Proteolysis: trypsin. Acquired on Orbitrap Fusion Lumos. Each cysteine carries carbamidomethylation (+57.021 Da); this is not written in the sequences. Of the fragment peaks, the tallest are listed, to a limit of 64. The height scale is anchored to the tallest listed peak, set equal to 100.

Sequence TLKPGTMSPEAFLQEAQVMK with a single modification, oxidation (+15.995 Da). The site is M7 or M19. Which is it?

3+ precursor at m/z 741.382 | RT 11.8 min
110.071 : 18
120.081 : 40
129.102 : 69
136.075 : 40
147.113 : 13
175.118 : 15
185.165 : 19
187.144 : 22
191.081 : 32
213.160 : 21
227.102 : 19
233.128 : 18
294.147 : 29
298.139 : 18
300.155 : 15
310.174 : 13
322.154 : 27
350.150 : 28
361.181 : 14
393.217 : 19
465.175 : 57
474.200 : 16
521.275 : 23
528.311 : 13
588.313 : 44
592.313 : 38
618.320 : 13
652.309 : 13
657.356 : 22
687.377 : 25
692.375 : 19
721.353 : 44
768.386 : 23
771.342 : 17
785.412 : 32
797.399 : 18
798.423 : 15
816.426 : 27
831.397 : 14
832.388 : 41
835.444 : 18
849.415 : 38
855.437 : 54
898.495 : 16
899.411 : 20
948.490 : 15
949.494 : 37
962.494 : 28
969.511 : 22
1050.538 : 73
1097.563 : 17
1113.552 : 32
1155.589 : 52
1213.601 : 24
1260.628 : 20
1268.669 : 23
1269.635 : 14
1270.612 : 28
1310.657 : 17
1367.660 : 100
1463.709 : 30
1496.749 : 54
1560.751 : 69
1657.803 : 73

The evidence from y5 at 592.313, y6 at 721.353 and y7 at 849.415 fits M19 and not M7. The site turns out to be M19: TLKPGTMSPEAFLQEAQVM(+15.99)K.

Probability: 99%
Ions assigned: 120.081 is F immonium, 129.102 is y1-H2O, 147.113 is y1, 187.144 is a2, 294.147 is y2, 298.139 is internal-PEA, 361.181 is y6^2, 393.217 is y3, 474.200 is internal-PGTMS, 521.275 is y4, 528.311 is y5-CH4SO, 592.313 is y5, 657.356 is y6-CH4SO, 721.353 is y6, 785.412 is y7-CH4SO, 798.423 is b8-H2O, 816.426 is b8, 831.397 is y7-H2O, 832.388 is y7-NH3, 849.415 is y7, 898.495 is y8-CH4SO, 962.494 is y8, 1113.552 is b11, 1260.628 is b12